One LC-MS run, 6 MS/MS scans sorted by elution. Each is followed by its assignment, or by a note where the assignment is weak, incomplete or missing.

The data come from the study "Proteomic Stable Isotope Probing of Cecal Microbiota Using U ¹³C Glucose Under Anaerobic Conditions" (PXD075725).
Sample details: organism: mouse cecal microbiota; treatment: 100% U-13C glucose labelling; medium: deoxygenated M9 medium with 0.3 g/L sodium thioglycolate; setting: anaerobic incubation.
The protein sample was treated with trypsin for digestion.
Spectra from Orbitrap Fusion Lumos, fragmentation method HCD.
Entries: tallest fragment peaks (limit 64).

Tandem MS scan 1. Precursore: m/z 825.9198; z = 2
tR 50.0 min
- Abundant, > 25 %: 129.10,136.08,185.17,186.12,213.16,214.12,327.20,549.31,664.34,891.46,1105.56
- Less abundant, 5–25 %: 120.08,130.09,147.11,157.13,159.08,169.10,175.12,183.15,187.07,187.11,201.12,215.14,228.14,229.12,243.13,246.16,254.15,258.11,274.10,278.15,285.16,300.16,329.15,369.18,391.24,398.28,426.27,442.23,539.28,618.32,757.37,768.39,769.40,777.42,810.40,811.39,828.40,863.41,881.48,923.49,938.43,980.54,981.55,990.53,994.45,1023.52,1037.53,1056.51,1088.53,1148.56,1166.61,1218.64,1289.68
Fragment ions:
immonium Y: 136.08
y(1): 175.12
a(2): 215.14
b(2): 243.13
b(3): 300.16
y(6): 768.39
y(6) M+1: 769.40
y(7): 881.48
y(8): 980.54
y(8) M+1: 981.55
y(10): 1166.61
Potential peptides:
* IEGNADAVLTYSEIR: 90%

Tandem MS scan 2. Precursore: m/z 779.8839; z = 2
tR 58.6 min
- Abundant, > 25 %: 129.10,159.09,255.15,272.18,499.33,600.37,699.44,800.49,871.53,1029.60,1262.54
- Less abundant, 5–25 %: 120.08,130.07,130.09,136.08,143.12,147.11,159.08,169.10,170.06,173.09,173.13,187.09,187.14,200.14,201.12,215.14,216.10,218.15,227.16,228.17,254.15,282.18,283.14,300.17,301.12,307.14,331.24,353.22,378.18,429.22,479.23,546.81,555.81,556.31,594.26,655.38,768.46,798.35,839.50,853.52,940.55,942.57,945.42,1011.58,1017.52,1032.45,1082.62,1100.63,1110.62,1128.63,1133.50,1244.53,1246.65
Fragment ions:
immonium W: 159.09
b(3): 301.12
y(8): 1017.52
Potential peptides:
* NGEQISLLDWNNR: 60%
* ITVNRSM[+15.9949]AQFSC[+57.0215]K selected as M+1: 15%
* something else: 25%

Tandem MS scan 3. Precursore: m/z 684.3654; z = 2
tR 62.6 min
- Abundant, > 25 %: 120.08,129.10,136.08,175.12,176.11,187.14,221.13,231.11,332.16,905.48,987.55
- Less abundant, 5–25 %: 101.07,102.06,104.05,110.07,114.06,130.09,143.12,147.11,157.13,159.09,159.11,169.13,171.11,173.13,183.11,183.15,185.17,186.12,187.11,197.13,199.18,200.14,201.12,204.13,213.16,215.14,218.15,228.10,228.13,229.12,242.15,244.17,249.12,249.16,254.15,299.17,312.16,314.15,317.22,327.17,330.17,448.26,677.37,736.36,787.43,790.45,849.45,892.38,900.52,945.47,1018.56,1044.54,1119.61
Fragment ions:
immonium Q: 101.07
immonium M: 104.05
immonium F: 120.08
y(1)-H2O: 129.10
y(1)-NH3: 130.09
y(1): 147.11
y(2)-H2O: 200.14
y(2)-NH3: 201.12
y(2): 218.15
a(2): 221.13
b(2)-H2O: 231.11
b(2): 249.12
internal TID-H2O: 312.16
y(3): 317.22
internal TID: 330.17
b(3)-H2O: 332.16
y(4): 448.26
y(6): 677.37
y(7): 790.45
y(8): 905.48
y(9): 1018.56
y(10): 1119.61
Potential peptides:
* FTTIDLTQMVAK: 99%

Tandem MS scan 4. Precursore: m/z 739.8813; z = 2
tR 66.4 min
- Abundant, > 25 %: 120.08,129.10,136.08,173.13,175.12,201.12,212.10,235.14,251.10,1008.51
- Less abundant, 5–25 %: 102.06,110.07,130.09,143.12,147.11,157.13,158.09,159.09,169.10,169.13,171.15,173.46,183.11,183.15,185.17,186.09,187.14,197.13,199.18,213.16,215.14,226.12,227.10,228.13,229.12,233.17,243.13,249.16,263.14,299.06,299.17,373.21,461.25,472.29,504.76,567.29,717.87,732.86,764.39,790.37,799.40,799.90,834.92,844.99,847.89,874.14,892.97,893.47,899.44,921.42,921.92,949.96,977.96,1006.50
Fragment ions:
immonium E: 102.06
y(1)-H2O: 129.10
y(1)-NH3: 130.09
immonium Y: 136.08
y(1): 147.11
a(2): 158.09
b(2): 186.09
b(3): 299.17
y(3): 373.21
Potential peptides:
* NAITLLMGEYPEK: 90%

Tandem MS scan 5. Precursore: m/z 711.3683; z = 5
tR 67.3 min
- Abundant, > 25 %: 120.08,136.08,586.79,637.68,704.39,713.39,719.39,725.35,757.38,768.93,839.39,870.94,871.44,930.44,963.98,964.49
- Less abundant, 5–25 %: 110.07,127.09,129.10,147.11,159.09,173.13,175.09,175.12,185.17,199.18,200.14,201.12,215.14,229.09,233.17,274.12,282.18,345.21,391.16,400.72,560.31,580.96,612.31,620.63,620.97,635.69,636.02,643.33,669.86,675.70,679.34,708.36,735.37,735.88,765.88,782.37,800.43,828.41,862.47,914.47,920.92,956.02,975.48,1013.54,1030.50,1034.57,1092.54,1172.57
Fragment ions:
immonium H: 110.07
immonium F: 120.08
immonium Y: 136.08
y(1): 175.12
a(2): 185.17
b(3)-H2O: 282.18
internal FQD: 391.16
y(10)++: 586.79
y(5): 612.31
y(11)++: 643.33
b(12)++: 669.86
b(13)++: 719.39
y(13)++: 757.38
b(14)++: 768.93
y(15)++: 871.44
b(8): 914.47
b(9): 1013.54
y(10): 1172.57
Potential peptides:
* VISKYEGHVPVEVVFQDINNLPGDYKPNPER: 90%

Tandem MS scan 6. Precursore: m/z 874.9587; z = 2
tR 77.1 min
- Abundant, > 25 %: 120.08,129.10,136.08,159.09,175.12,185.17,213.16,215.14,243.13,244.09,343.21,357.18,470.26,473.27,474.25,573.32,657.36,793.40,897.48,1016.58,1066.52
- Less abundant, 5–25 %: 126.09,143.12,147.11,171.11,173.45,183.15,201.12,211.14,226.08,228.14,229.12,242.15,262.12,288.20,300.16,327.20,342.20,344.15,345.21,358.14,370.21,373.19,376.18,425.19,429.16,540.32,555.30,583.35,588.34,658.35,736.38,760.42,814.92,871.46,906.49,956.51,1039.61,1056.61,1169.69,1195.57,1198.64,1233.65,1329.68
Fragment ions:
immonium F: 120.08
y(1)-H2O: 129.10
y(1): 147.11
a(2): 215.14
b(2): 243.13
b(3): 342.20
y(3): 376.18
y(5): 588.34
y(9): 1016.58
Potential peptides:
* IEVEDFPAFILVDNK: 90%